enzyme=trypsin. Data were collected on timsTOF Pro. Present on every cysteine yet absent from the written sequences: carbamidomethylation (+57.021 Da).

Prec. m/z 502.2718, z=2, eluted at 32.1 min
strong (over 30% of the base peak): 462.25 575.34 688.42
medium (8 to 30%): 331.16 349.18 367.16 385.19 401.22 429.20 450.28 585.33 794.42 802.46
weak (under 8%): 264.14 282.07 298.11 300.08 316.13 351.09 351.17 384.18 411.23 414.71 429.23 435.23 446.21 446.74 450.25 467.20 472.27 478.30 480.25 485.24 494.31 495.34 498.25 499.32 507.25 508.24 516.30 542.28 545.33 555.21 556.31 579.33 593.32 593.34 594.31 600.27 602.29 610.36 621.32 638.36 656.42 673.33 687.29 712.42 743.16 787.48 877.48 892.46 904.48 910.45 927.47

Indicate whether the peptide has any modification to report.
Negative.

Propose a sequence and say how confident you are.
SNNILLSDK
Est. probability: 98%
Not ruled out: none

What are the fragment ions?
349.18 y3 +SDK, 462.25 y4 +L, 575.34 y5 +L, 688.42 y6 +I, 802.46 y7 +N, 316.13 b3 +SNN, 429.20 b4 +I, 331.16 y3-H2O, 450.25 y8-NH3++, 298.11 b3-H2O, 638.36 b6-NH3, 401.22 a4

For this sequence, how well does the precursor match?
Error in ppm: -5.5 (calculated m/z 502.2746).